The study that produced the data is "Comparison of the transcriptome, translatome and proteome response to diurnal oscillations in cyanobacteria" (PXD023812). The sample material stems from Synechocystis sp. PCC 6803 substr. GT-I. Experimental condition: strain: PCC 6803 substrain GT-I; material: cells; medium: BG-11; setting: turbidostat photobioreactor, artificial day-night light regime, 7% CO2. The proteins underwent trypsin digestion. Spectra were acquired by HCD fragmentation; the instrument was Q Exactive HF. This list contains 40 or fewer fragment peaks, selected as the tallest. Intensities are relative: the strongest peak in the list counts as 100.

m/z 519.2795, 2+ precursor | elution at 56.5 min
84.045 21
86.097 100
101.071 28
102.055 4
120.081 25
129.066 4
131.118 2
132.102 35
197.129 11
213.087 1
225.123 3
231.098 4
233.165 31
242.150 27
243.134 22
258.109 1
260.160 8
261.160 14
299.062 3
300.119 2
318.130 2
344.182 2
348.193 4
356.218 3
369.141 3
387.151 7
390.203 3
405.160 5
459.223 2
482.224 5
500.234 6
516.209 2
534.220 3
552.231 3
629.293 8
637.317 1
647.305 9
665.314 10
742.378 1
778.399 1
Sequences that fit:
* FLSSTELQI (prob. 0.99)
Mods: none
Chemical formula: C47H76N10O16
Precursor error: +0.4 ppm
Intensity explained: 84%
Bond coverage: 5 of 8
From protein: C-phycocyanin alpha subunit (cpcA, Q54715)
Residues: 18-26
Peptide ends: one end was not made by the enzyme
Residues whose order the peaks leave open: F1-L2, S4-E6
Labelled peaks:
84.045 21 immonium E-H2O
86.097 100 immonium L/I
101.071 28 immonium Q
102.055 4 immonium E
120.081 25 immonium F
129.066 4 ?
131.118 2 ?
132.102 35 y1
197.129 11 ?
213.087 1 internal TE-H2O
225.123 3 ?
231.098 4 internal TE
233.165 31 a2
242.150 27 y2-H2O
243.134 22 y2-NH3
258.109 1 ?
260.160 8 y2
261.160 14 b2
299.062 3 ?
300.119 2 internal STE-H2O
318.130 2 internal STE
344.182 2 internal TEL
348.193 4 b3
356.218 3 y3-NH3
369.141 3 ?
387.151 7 ?
390.203 3 ?
405.160 5 internal SSTE
459.223 2 ?
482.224 5 ?
500.234 6 ?
516.209 2 ?
534.220 3 ?
552.231 3 ?
629.293 8 ?
637.317 1 a6
647.305 9 b6-H2O
665.314 10 b6
742.378 1 ?
778.399 1 b7